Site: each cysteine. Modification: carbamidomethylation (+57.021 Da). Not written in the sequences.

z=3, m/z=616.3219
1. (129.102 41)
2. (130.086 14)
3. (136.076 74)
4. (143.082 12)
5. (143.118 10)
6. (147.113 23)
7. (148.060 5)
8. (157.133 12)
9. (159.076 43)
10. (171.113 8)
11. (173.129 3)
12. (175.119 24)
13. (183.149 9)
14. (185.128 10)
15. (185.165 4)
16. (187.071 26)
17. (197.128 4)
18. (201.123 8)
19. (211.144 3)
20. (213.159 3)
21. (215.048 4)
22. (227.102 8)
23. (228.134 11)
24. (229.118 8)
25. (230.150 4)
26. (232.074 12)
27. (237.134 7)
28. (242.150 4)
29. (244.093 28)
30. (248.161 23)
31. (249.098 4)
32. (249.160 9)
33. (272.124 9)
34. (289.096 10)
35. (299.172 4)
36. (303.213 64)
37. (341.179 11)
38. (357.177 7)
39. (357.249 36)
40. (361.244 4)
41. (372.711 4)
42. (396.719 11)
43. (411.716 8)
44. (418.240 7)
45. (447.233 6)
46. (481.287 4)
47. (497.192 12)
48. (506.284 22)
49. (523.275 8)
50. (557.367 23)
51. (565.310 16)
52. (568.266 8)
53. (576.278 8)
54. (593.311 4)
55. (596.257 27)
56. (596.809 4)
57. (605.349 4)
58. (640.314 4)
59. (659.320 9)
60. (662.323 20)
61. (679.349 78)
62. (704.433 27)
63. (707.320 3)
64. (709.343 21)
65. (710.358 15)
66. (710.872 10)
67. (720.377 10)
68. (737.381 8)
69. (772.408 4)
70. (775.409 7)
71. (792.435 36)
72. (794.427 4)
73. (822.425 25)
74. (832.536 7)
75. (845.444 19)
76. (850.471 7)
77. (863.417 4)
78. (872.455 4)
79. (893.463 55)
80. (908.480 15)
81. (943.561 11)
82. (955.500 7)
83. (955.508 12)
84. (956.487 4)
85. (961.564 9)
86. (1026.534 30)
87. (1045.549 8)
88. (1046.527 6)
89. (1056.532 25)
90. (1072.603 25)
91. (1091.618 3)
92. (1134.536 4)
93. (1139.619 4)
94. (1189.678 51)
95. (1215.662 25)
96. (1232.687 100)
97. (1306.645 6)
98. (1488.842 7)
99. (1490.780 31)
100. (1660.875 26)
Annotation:
m/z 147.113: y1
m/z 357.249: y3
m/z 908.480: y8
m/z 1045.549: y9
m/z 523.275: y9 2+
m/z 596.809: y10 2+
m/z 1306.645: y11
m/z 1490.780: y13
m/z 1660.875: y15
m/z 187.071: b2
m/z 244.093: b3
m/z 357.177: b4
m/z 129.102: y1-H2O
m/z 130.086: y1-NH3
m/z 737.381: y13-NH3 2+
m/z 822.425: y15-NH3 2+
m/z 159.076: a2
Likeliest peptide: DAGLAINFHGDELHPIK - 99%
Modifications: none | Error: +3.5 ppm | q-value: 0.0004 | Species: Nematostella vectensis | Precursor neutral mass: 1845.944 Da | Stretches of unproven order: D1-A2, A5-I6, G10-H14, P15-I16

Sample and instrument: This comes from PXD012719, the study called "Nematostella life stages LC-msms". Biological source: Nematostella vectensis. Digestion: trypsin. The instrument was Q Exactive. Fragments with a clear isotope pattern were recalculated as singly charged ions.